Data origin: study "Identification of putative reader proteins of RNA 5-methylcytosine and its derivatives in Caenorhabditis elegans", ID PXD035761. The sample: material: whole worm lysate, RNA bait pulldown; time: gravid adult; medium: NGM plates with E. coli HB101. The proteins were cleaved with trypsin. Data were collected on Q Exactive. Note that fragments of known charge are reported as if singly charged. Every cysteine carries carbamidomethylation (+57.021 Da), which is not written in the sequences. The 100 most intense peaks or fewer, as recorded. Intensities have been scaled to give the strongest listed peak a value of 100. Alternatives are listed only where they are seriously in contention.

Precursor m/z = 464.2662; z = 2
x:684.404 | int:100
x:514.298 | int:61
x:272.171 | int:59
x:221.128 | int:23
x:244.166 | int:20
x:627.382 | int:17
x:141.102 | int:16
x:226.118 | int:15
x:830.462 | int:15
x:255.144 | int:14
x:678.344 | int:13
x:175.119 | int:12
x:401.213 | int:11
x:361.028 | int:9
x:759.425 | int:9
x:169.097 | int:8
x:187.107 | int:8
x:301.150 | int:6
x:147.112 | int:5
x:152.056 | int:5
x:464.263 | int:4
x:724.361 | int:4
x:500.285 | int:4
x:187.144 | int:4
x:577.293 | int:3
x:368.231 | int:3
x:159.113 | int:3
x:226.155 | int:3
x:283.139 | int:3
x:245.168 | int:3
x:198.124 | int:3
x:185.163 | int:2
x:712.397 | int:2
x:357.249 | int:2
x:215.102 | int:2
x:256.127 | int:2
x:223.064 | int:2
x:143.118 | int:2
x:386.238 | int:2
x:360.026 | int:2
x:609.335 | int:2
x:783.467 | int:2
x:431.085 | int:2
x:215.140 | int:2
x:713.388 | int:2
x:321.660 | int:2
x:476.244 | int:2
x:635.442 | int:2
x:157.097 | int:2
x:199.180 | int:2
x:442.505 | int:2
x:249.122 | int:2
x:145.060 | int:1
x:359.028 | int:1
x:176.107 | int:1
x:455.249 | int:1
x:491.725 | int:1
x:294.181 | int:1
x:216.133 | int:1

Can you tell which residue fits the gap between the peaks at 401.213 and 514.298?
They sit 113.085 apart, and that matches leucine or isoleucine (L/I) (residue mass 113.084).

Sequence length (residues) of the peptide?
The peptide is 9 residues long.

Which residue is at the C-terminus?
Arginine (R)

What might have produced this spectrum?
* GSVGIIEPR [99%]

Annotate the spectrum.
175.119 (y1) | 272.171 (y2) | 401.213 (y3) | 514.298 (y4) | 627.382 (y5) | 684.404 (y6) | 783.467 (y7) | 145.060 (b2) | 301.150 (b4) | 255.144 (y2-NH3) | 226.118 (b3-H2O) | 283.139 (b4-H2O) | 216.133 (a3) | 464.263 (p^2+) | 157.097 (internal-VG) | 159.113 (internal-SV-CO) | 169.097 (internal-SV-H2O) | 187.107 (internal-SV)